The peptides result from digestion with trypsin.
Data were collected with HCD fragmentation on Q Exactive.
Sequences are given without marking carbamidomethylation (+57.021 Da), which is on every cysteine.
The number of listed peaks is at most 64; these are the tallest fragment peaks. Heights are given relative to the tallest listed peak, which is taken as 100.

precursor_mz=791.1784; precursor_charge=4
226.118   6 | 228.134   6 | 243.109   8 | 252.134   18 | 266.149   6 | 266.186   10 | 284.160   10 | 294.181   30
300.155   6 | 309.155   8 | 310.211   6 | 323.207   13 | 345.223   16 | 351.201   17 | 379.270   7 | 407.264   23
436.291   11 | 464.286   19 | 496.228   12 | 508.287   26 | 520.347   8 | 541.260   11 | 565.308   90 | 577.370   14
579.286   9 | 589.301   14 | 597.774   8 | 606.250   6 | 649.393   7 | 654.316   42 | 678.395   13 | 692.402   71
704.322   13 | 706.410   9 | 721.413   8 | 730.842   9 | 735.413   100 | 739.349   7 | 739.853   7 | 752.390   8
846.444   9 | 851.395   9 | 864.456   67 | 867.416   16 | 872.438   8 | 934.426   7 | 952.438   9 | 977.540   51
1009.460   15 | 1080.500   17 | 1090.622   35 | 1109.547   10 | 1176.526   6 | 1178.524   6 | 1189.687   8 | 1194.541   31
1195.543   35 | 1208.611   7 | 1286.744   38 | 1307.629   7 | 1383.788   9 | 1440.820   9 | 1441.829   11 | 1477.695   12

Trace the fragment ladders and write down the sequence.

Precursor record: m/z 791.1784 | charge 4+ | neutral mass 3160.684 Da.

y series read C-terminus first; origin at water plus a proton (19.018):
y 345.223: +326.205 = a stretch of undetermined residues
y 508.287: +163.064 = Y
y 565.308: +57.021 = G
y 678.395: +113.087 = L/I
y 735.413: +57.018 = G
y 864.456: +129.043 = E
y 977.540: +113.084 = L/I
y 1090.622: +113.082 = L/I
y 1189.687: +99.065 = V
y 1286.744: +97.057 = P
y 1383.788: +97.044 = P
y 1440.820: +57.032 = G
Gap between the last y ion and the whole peptide (MH+): 1720.87 = a stretch of undetermined residues

b ladder from the N-terminus, baseline proton = 1.007:
b 589.301: +588.294 = a stretch of undetermined residues
b 704.322: +115.021 = D
b 851.395: +147.073 = F
b 952.438: +101.043 = T
b 1009.460: +57.022 = G
b 1080.500: +71.040 = A
b 1194.541: +114.041 = N
b 1307.629: +113.088 = L/I

b 1307.629 plus y 1440.820 differs from the neutral mass plus two protons by 414.25 = a stretch of undetermined residues

So far the sequence reads [588.294 Da]DFTGANL[414.25 Da]GPPVLLEGLGY[326.205 Da], with masses in place of the unread parts. Each L may be isoleucine.

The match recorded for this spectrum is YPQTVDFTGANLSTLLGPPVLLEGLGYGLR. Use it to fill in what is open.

YPQTV weighs 588.291, for the gap of 588.294.
STLL weighs 414.248, for the gap of 414.25.
GLR weighs 326.207, for the gap of 326.205.
Whole peptide: calculated 3160.681 Da, measured 3160.684.

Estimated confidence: secure, 98%
Peaks accounted for: 345.22 (y3), 508.29 (y4), 565.31 (y5), 678.40 (y6), 735.41 (y7), 864.46 (y8), 977.54 (y9), 1090.62 (y10), 1189.69 (y11), 1286.74 (y12), 1383.79 (y13), 692.40 (y13^2), 1440.82 (y14), 589.30 (b5), 704.32 (b6), 851.40 (b7), 952.44 (b8), 1009.46 (b9), 1080.50 (b10), 1194.54 (b11), 1307.63 (b12), 846.44 (y8-H2O), 934.43 (b8-H2O), 1176.53 (b11-H2O), 1477.70 (b14-H2O), 226.12 (int(PQ)), 228.13 (int(NL)), 243.11 (int(GAN)), 252.13 (int(GPP)), 294.18 (int(PPV)), 300.16 (int(LEG)), 310.21 (int(PVL)), 351.20 (int(GPPV)), 407.26 (int(PPVL)), 520.35 (int(PPVLL)), 541.26 (int(PQTVD)), 649.39 (int(PPVLLE)), 1195.54 (b11 iso1), 1441.83 (y14 iso1)